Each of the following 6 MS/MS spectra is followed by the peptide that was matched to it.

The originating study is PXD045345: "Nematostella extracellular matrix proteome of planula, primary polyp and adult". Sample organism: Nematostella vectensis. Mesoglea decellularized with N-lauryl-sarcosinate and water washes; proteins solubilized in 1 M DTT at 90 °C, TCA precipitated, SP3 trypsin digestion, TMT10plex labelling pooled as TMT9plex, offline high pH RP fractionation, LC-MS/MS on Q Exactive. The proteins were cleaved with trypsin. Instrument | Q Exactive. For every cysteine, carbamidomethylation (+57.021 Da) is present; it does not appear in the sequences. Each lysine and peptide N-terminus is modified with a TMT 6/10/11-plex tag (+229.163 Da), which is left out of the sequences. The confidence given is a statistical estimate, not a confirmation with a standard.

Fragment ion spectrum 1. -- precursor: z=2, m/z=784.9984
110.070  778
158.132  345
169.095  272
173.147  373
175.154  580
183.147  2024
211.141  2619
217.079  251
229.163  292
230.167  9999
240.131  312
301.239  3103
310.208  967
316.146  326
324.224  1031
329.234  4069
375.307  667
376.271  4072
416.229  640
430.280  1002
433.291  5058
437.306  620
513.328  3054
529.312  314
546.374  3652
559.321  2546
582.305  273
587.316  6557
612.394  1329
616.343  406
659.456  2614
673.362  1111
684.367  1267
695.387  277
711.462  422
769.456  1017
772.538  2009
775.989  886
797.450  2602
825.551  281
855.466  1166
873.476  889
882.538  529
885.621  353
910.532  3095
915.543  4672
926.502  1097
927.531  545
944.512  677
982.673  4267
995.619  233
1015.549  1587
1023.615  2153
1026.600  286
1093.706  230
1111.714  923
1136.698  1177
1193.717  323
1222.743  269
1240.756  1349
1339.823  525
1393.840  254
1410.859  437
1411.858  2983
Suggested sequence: VEEPILLLGK, 99%
Taxon: Nematostella vectensis
Identified fragments:
110.070  778 <unassigned>
158.132  345 <unassigned>
169.095  272 <unassigned>
173.147  373 <unassigned>
175.154  580 <unassigned>
183.147  2024 <int PI-28>
211.141  2619 <int PI>
217.079  251 <unassigned>
229.163  292 <unassigned>
230.167  9999 <cleaved tag>
240.131  312 <unassigned>
301.239  3103 <a1>
310.208  967 <unassigned>
316.146  326 <unassigned>
324.224  1031 <int PIL>
329.234  4069 <b1>
375.307  667 <unassigned>
376.271  4072 <y1>
416.229  640 <unassigned>
430.280  1002 <a2>
433.291  5058 <y2>
437.306  620 <int PILL>
513.328  3054 <unassigned>
529.312  314 <unassigned>
546.374  3652 <y3>
559.321  2546 <a3>
582.305  273 <unassigned>
587.316  6557 <b3>
612.394  1329 <unassigned>
616.343  406 <unassigned>
659.456  2614 <y4>
673.362  1111 <unassigned>
684.367  1267 <b4>
695.387  277 <unassigned>
711.462  422 <unassigned>
769.456  1017 <a5>
772.538  2009 <y5>
775.989  886 <prec-18^2+>
797.450  2602 <b5>
825.551  281 <unassigned>
855.466  1166 <unassigned>
873.476  889 <unassigned>
882.538  529 <a6>
885.621  353 <y6>
910.532  3095 <b6>
915.543  4672 <unassigned>
926.502  1097 <unassigned>
927.531  545 <unassigned>
944.512  677 <unassigned>
982.673  4267 <y7>
995.619  233 <a7>
1015.549  1587 <unassigned>
1023.615  2153 <b7>
1026.600  286 <unassigned>
1093.706  230 <y8-18>
1111.714  923 <y8>
1136.698  1177 <b8>
1193.717  323 <b9>
1222.743  269 <y9-18>
1240.756  1349 <y9>
1339.823  525 <unassigned>
1393.840  254 <unassigned>
1410.859  437 <unassigned>
1411.858  2983 <unassigned>

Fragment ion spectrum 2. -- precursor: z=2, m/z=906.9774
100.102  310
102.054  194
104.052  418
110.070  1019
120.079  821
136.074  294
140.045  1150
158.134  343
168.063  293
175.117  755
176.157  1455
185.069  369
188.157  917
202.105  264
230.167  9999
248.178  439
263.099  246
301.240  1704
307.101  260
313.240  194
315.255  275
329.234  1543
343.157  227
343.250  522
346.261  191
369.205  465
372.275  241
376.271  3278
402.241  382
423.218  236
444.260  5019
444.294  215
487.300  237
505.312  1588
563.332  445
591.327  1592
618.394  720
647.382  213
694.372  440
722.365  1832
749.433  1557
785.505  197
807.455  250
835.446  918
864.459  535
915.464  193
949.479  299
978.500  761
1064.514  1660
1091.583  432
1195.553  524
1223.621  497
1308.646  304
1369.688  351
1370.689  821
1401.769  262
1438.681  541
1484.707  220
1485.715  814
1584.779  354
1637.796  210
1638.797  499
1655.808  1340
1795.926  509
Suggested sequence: VDFMLNDMIEK, 99%
Taxon: Nematostella vectensis
Identified fragments:
100.102  310 <unassigned>
102.054  194 <immonium E>
104.052  418 <immonium M>
110.070  1019 <unassigned>
120.079  821 <immonium F>
136.074  294 <unassigned>
140.045  1150 <unassigned>
158.134  343 <unassigned>
168.063  293 <unassigned>
175.117  755 <unassigned>
176.157  1455 <unassigned>
185.069  369 <unassigned>
188.157  917 <unassigned>
202.105  264 <unassigned>
230.167  9999 <cleaved tag>
248.178  439 <unassigned>
263.099  246 <int DF>
301.240  1704 <a1>
307.101  260 <unassigned>
313.240  194 <unassigned>
315.255  275 <unassigned>
329.234  1543 <b1>
343.157  227 <int LND>
343.250  522 <unassigned>
346.261  191 <unassigned>
369.205  465 <unassigned>
372.275  241 <unassigned>
376.271  3278 <y1>
402.241  382 <unassigned>
423.218  236 <unassigned>
444.260  5019 <b2>
444.294  215 <unassigned>
487.300  237 <y2-18>
505.312  1588 <y2>
563.332  445 <a3>
591.327  1592 <b3>
618.394  720 <y3>
647.382  213 <unassigned>
694.372  440 <a4>
722.365  1832 <b4>
749.433  1557 <y4>
785.505  197 <unassigned>
807.455  250 <a5>
835.446  918 <b5>
864.459  535 <y5>
915.464  193 <unassigned>
949.479  299 <unassigned>
978.500  761 <y6>
1064.514  1660 <b7>
1091.583  432 <y7>
1195.553  524 <b8>
1223.621  497 <unassigned>
1308.646  304 <b9>
1369.688  351 <y9>
1370.689  821 <unassigned>
1401.769  262 <unassigned>
1438.681  541 <unassigned>
1484.707  220 <y10>
1485.715  814 <unassigned>
1584.779  354 <unassigned>
1637.796  210 <unassigned>
1638.797  499 <unassigned>
1655.808  1340 <unassigned>
1795.926  509 <unassigned>

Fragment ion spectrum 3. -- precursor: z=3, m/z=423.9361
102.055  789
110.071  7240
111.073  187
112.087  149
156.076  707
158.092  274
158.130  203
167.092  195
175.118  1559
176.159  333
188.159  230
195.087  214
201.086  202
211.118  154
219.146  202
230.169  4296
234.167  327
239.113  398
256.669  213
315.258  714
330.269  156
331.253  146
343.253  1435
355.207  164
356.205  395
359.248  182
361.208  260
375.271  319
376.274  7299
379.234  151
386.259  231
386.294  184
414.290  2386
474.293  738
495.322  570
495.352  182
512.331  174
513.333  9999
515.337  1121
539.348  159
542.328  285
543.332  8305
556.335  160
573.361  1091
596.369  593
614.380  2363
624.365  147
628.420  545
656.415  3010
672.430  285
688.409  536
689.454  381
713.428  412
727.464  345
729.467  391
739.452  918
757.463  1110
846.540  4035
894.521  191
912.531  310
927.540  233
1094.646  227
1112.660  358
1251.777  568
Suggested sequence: IAELTHK, 90%; LAEITHK, 10%
The I/L forms fit the peaks equally well.
Identified fragments under the best match:
102.055  789 <immonium E>
110.071  7240 <immonium H>
111.073  187 <immonium H isotope>
112.087  149 <unassigned>
156.076  707 <unassigned>
158.092  274 <unassigned>
158.130  203 <unassigned>
167.092  195 <unassigned>
175.118  1559 <unassigned>
176.159  333 <unassigned>
188.159  230 <unassigned>
195.087  214 <unassigned>
201.086  202 <int AE>
211.118  154 <int TH-28>
219.146  202 <unassigned>
230.169  4296 <cleaved tag>
234.167  327 <unassigned>
239.113  398 <int TH>
256.669  213 <unassigned>
315.258  714 <a1>
330.269  156 <unassigned>
331.253  146 <unassigned>
343.253  1435 <b1>
355.207  164 <unassigned>
356.205  395 <unassigned>
359.248  182 <y1-17>
361.208  260 <unassigned>
375.271  319 <unassigned>
376.274  7299 <y1>
379.234  151 <unassigned>
386.259  231 <unassigned>
386.294  184 <a2>
414.290  2386 <b2>
474.293  738 <unassigned>
495.322  570 <y2-18>
495.352  182 <unassigned>
512.331  174 <unassigned>
513.333  9999 <y2>
515.337  1121 <a3>
539.348  159 <unassigned>
542.328  285 <unassigned>
543.332  8305 <b3>
556.335  160 <unassigned>
573.361  1091 <unassigned>
596.369  593 <y3-18>
614.380  2363 <y3>
624.365  147 <unassigned>
628.420  545 <a4>
656.415  3010 <b4>
672.430  285 <unassigned>
688.409  536 <unassigned>
689.454  381 <unassigned>
713.428  412 <unassigned>
727.464  345 <y4>
729.467  391 <a5>
739.452  918 <b5-18>
757.463  1110 <b5>
846.540  4035 <unassigned>
894.521  191 <b6>
912.531  310 <unassigned>
927.540  233 <y6>
1094.646  227 <unassigned>
1112.660  358 <unassigned>
1251.777  568 <unassigned>

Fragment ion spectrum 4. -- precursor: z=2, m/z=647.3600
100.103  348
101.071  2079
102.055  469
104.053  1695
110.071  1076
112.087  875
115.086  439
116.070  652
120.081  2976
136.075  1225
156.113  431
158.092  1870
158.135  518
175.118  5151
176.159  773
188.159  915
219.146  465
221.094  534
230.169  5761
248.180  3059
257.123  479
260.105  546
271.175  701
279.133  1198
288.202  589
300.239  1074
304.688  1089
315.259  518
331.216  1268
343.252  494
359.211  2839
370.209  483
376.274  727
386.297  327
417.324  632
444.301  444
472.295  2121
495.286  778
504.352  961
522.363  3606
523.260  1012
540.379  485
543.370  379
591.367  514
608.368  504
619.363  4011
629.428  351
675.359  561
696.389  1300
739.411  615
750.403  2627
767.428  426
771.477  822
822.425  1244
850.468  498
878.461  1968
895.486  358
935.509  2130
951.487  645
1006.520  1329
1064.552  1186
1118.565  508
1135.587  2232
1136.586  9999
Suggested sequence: ELFMQQLR, 99%
Taxon: Nematostella vectensis
Identified fragments:
100.103  348 <unassigned>
101.071  2079 <immonium Q>
102.055  469 <immonium E>
104.053  1695 <immonium M>
110.071  1076 <unassigned>
112.087  875 <immonium R-17>
115.086  439 <unassigned>
116.070  652 <unassigned>
120.081  2976 <immonium F>
136.075  1225 <unassigned>
156.113  431 <unassigned>
158.092  1870 <y1-17>
158.135  518 <unassigned>
175.118  5151 <y1>
176.159  773 <unassigned>
188.159  915 <unassigned>
219.146  465 <unassigned>
221.094  534 <unassigned>
230.169  5761 <cleaved tag>
248.180  3059 <unassigned>
257.123  479 <unassigned>
260.105  546 <unassigned>
271.175  701 <y2-17>
279.133  1198 <unassigned>
288.202  589 <y2>
300.239  1074 <unassigned>
304.688  1089 <unassigned>
315.259  518 <unassigned>
331.216  1268 <a1>
343.252  494 <unassigned>
359.211  2839 <b1>
370.209  483 <int QQL>
376.274  727 <unassigned>
386.297  327 <unassigned>
417.324  632 <unassigned>
444.301  444 <a2>
472.295  2121 <b2>
495.286  778 <unassigned>
504.352  961 <unassigned>
522.363  3606 <unassigned>
523.260  1012 <unassigned>
540.379  485 <unassigned>
543.370  379 <unassigned>
591.367  514 <a3>
608.368  504 <unassigned>
619.363  4011 <b3>
629.428  351 <unassigned>
675.359  561 <y5>
696.389  1300 <unassigned>
739.411  615 <unassigned>
750.403  2627 <b4>
767.428  426 <unassigned>
771.477  822 <unassigned>
822.425  1244 <y6>
850.468  498 <a5>
878.461  1968 <b5>
895.486  358 <unassigned>
935.509  2130 <y7>
951.487  645 <unassigned>
1006.520  1329 <b6>
1064.552  1186 <unassigned>
1118.565  508 <unassigned>
1135.587  2232 <unassigned>
1136.586  9999 <unassigned>

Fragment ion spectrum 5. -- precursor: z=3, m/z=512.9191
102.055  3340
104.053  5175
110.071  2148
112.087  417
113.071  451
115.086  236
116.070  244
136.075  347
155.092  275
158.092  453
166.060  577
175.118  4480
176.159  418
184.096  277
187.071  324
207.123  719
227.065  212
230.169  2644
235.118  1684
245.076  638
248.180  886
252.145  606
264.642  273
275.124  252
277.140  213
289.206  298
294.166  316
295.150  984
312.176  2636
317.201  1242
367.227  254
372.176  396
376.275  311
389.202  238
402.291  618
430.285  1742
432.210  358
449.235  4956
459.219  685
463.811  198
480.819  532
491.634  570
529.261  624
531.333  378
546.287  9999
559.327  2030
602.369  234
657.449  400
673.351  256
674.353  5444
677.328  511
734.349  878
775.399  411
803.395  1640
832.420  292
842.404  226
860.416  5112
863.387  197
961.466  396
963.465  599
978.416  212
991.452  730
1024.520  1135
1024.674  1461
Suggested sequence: SIEDEGMPHHR, 99%
Taxon: Nematostella vectensis
Identified fragments:
102.055  3340 <immonium E>
104.053  5175 <immonium M>
110.071  2148 <immonium H>
112.087  417 <immonium R-17>
113.071  451 <unassigned>
115.086  236 <unassigned>
116.070  244 <unassigned>
136.075  347 <unassigned>
155.092  275 <unassigned>
158.092  453 <y1-17>
166.060  577 <unassigned>
175.118  4480 <y1>
176.159  418 <unassigned>
184.096  277 <unassigned>
187.071  324 <int EG>
207.123  719 <int PH-28>
227.065  212 <int ED-18>
230.169  2644 <cleaved tag>
235.118  1684 <int PH>
245.076  638 <int ED>
248.180  886 <unassigned>
252.145  606 <unassigned>
264.642  273 <unassigned>
275.124  252 <int HH>
277.140  213 <unassigned>
289.206  298 <a1>
294.166  316 <y2-18>
295.150  984 <y2-17>
312.176  2636 <y2>
317.201  1242 <b1>
367.227  254 <unassigned>
372.176  396 <int PHH>
376.275  311 <unassigned>
389.202  238 <unassigned>
402.291  618 <a2>
430.285  1742 <b2>
432.210  358 <y3-17>
449.235  4956 <y3>
459.219  685 <unassigned>
463.811  198 <unassigned>
480.819  532 <unassigned>
491.634  570 <unassigned>
529.261  624 <y4-17>
531.333  378 <a3>
546.287  9999 <y4>
559.327  2030 <b3>
602.369  234 <unassigned>
657.449  400 <unassigned>
673.351  256 <unassigned>
674.353  5444 <b4>
677.328  511 <y5>
734.349  878 <y6>
775.399  411 <a5>
803.395  1640 <b5>
832.420  292 <a6>
842.404  226 <b6-18>
860.416  5112 <b6>
863.387  197 <y7>
961.466  396 <unassigned>
963.465  599 <a7>
978.416  212 <y8>
991.452  730 <b7>
1024.520  1135 <unassigned>
1024.674  1461 <unassigned>

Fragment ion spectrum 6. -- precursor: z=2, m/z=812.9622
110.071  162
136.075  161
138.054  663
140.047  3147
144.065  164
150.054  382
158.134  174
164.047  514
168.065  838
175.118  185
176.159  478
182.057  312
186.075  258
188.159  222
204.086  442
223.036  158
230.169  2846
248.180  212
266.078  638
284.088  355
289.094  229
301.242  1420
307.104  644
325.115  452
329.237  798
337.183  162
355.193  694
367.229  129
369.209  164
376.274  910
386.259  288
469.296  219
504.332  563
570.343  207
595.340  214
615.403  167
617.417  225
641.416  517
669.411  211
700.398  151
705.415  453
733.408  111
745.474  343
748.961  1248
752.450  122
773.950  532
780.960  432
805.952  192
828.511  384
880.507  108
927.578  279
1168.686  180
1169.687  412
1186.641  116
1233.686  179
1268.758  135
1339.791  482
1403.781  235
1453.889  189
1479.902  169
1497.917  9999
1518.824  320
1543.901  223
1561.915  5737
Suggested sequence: VGM[Oxidation]TVM[Oxidation]GAIQK, 90%
Taxon: Nematostella vectensis
Identified fragments:
110.071  162 <unassigned>
136.075  161 <unassigned>
138.054  663 <unassigned>
140.047  3147 <unassigned>
144.065  164 <unassigned>
150.054  382 <unassigned>
158.134  174 <unassigned>
164.047  514 <unassigned>
168.065  838 <unassigned>
175.118  185 <unassigned>
176.159  478 <unassigned>
182.057  312 <unassigned>
186.075  258 <unassigned>
188.159  222 <unassigned>
204.086  442 <unassigned>
223.036  158 <unassigned>
230.169  2846 <cleaved tag>
248.180  212 <unassigned>
266.078  638 <unassigned>
284.088  355 <unassigned>
289.094  229 <unassigned>
301.242  1420 <a1>
307.104  644 <unassigned>
325.115  452 <unassigned>
329.237  798 <b1>
337.183  162 <unassigned>
355.193  694 <unassigned>
367.229  129 <unassigned>
369.209  164 <unassigned>
376.274  910 <y1>
386.259  288 <b2>
469.296  219 <b3-64>
504.332  563 <y2>
570.343  207 <b4-64>
595.340  214 <unassigned>
615.403  167 <unassigned>
617.417  225 <y3>
641.416  517 <unassigned>
669.411  211 <b5-64>
700.398  151 <unassigned>
705.415  453 <a5>
733.408  111 <b5>
745.474  343 <y5>
748.961  1248 <unassigned>
752.450  122 <unassigned>
773.950  532 <unassigned>
780.960  432 <prec-64^2+>
805.952  192 <unassigned>
828.511  384 <y6-64>
880.507  108 <unassigned>
927.578  279 <y7-64>
1168.686  180 <unassigned>
1169.687  412 <unassigned>
1186.641  116 <unassigned>
1233.686  179 <unassigned>
1268.758  135 <unassigned>
1339.791  482 <unassigned>
1403.781  235 <unassigned>
1453.889  189 <unassigned>
1479.902  169 <unassigned>
1497.917  9999 <unassigned>
1518.824  320 <unassigned>
1543.901  223 <unassigned>
1561.915  5737 <unassigned>